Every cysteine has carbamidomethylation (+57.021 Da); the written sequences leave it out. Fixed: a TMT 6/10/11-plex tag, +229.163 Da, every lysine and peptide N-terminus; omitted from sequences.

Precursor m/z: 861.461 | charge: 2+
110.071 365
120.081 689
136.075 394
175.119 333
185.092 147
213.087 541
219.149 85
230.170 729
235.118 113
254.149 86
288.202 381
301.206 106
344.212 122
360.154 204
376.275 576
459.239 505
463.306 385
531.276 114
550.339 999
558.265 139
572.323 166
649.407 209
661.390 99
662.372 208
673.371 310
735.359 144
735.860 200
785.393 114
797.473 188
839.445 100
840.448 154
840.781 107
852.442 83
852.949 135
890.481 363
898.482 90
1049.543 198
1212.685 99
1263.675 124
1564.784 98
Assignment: NDLTPQYLMELR
P(correct): 0.99
Lower-ranked matches: -
Elemental formula: C73[13C]4H125N18[15N]O23S | Share of listed intensity explained: 34% | Neutral mass: 1720.907 Da | Residues the ladder does not order: P5-Q6, Y7-E10
Peak assignments:
110.071 365 ?
120.081 689 ?
136.075 394 imm(Y)
175.119 333 y1
185.092 147 ?
213.087 541 ?
219.149 85 ?
230.170 729 cleaved tag
235.118 113 ?
254.149 86 ?
288.202 381 y2
301.206 106 ?
344.212 122 b1
360.154 204 ?
376.275 576 ?
459.239 505 b2
463.306 385 ?
531.276 114 ?
550.339 999 ?
558.265 139 ?
572.323 166 b3
649.407 209 ?
661.390 99 ?
662.372 208 ?
673.371 310 b4
735.359 144 ?
735.860 200 ?
785.393 114 ?
797.473 188 ?
839.445 100 ?
840.448 154 ?
840.781 107 ?
852.442 83 ?
852.949 135 precursor-NH3++
890.481 363 ?
898.482 90 b6
1049.543 198 y8
1212.685 99 ?
1263.675 124 y10
1564.784 98 ?

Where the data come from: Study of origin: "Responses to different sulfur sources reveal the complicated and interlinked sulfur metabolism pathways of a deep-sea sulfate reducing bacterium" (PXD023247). The sample under study is from Oceanidesulfovibrio marinus. Conditions of this sample: run type: fraction series; strain: CS1; material: cells. Digestion protease: trypsin. Data were collected with HCD fragmentation on Q Exactive Plus.